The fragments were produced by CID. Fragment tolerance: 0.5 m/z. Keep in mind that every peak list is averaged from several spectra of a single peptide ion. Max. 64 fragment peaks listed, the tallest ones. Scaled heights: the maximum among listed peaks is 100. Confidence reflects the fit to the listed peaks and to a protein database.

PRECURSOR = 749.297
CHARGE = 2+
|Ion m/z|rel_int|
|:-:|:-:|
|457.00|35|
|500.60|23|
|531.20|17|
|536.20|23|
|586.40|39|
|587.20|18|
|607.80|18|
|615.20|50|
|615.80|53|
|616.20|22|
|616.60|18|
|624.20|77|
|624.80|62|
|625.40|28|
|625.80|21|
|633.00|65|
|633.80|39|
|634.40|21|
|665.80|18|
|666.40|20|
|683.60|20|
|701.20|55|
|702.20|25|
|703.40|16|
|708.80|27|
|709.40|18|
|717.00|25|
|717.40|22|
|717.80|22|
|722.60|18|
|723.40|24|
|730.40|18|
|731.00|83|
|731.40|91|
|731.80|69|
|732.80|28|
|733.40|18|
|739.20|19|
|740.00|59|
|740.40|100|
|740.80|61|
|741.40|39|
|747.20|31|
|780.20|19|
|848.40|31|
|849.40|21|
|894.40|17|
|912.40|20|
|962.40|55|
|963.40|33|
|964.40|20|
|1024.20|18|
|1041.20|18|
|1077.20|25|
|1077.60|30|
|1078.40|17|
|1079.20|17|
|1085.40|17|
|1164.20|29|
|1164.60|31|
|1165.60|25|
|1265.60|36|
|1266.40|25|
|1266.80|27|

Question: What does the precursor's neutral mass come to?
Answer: 1496.579 Da, i.e. (m/z − 1.00728) × 2.

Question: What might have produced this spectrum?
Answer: MTTSDNFDEYM[Oxidation]K
Posterior probability: 0.99
Other candidates: none close

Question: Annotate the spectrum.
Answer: 536.20 -> b5, 586.40 -> y4, 701.20 -> y5, 702.20 -> y5 iso1, 740.40 -> parent-H2O++, 848.40 -> y6, 849.40 -> y6 iso1, 894.40 -> b8-H2O, 912.40 -> b8, 962.40 -> y7, 963.40 -> y7 iso1, 1077.60 -> y8, 1078.40 -> y8 iso1, 1164.60 -> y9, 1165.60 -> y9 iso1, 1265.60 -> y10, 1266.40 -> y10 iso1

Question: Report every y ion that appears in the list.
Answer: y4, y5, y6, y7, y8, y9 and y10.